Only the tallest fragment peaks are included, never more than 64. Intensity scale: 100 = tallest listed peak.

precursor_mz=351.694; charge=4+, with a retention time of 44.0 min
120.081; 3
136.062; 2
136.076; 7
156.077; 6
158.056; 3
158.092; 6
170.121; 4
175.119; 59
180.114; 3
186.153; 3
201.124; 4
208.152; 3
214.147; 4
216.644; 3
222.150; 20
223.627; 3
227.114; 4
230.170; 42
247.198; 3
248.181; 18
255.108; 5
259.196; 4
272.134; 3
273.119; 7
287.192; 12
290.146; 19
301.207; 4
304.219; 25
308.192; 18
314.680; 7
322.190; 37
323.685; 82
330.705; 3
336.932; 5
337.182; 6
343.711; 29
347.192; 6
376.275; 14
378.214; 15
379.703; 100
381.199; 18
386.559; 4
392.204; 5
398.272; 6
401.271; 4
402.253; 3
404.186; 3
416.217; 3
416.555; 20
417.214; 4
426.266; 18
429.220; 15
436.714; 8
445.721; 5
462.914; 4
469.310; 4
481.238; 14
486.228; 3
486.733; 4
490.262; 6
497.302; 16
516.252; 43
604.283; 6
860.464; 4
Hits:
* [TMT6plex]-GRAEDLSRDR: 0.99
Calculated mass: 1402.7480 Da | Matched intensity: 67% | Protein match: rRNA methyltransferase 3, mitochondrial (MRM3, Q9HC36) | Residues: 408-417 | Residues whose order the peaks leave open: L6-S7
Explained peaks: y1 at 175.119, y2 at 290.146, y3(2+) at 223.627, y5(2+) at 323.685, y6(2+) at 381.199, y7(2+) at 445.721, y8(2+) at 481.238, b1 at 287.192, b2(2+) at 222.150, b4(2+) at 322.190, b5(2+) at 379.703, y1-17 at 158.092, y2-18 at 272.134, y2-17 at 273.119, y3-17 at 429.220, y4-17 at 516.252, y5-18(2+) at 314.680, y7-18(2+) at 436.714, b2-17 at 426.266, b3-17 at 497.302, a1 at 259.196, precursor-18(4+) at 347.192, int LS at 201.124, tag ion at 230.170

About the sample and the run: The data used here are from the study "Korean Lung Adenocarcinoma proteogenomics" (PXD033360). Origin (species): Homo sapiens. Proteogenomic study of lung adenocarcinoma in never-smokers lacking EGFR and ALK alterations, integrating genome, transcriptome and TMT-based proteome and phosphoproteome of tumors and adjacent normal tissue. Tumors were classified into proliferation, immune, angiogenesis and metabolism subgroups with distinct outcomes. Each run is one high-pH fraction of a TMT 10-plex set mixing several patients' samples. Sample conditions: material: lung tissue; clinical group: never-smoker lung adenocarcinoma without EGFR or ALK alteration; extract: tryptic peptides, high-pH reversed-phase fraction, global proteome; fraction: 12. Digestion: trypsin. Spectra were recorded on Q Exactive using HCD fragmentation.